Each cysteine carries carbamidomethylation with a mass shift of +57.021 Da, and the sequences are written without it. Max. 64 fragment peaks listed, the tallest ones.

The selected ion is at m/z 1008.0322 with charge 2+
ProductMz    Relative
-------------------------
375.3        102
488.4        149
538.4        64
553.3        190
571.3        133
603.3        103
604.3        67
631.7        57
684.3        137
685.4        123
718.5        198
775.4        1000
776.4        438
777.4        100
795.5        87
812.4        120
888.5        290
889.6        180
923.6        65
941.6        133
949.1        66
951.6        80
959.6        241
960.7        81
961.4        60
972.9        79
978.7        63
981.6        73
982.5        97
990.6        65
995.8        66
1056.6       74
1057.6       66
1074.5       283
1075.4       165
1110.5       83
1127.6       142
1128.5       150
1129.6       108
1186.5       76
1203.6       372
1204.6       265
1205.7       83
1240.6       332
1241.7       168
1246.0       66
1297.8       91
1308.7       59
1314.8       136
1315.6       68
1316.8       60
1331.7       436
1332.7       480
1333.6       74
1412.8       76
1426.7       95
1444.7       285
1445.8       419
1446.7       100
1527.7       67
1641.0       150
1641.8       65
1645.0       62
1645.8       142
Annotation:
y3: 375.3
y4: 488.4
y5: 603.3
y6: 718.5
y7: 775.4
y8: 888.5
y9: 959.6
y10: 1074.5
y11: 1203.6
y12: 1331.7
y13: 1444.7
y15: 1645.0
y17++: 951.6
b5: 571.3
b6: 684.3
b7: 812.4
b8: 941.6
b10: 1127.6
b11: 1240.6
b12: 1297.8
b13: 1412.8
b14: 1527.7
y13-H2O: 1426.7
b5-H2O: 553.3
b7-NH3: 795.5
b8-H2O: 923.6
b10-NH3: 1110.5
y7 M+1: 776.4
y8 M+1: 889.6
y9 M+1: 960.7
y10 M+1: 1075.4
y11 M+1: 1204.6
b11 M+1: 1241.7
What it could be:
* LEQSLLQEDALGDDLSLR, 99%
Modifications: none; Elemental formula: C85H143N23O33; Share of listed intensity explained: 66%; Backbone bonds with an ion: 13 of 17; Stretches of unproven order: E2-Q3, S4-L5, S16-R18

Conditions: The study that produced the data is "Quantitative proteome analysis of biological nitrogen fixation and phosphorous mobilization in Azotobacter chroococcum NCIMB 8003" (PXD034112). Conditions of this sample: organism: Azotobacter chroococcum; strain: NCIMB 8003; material: cells. The digesting enzyme was trypsin. Peptides were fragmented with CID and the spectra were recorded on Orbitrap Fusion. Fragment masses are of low resolution, good to about 0.5 m/z.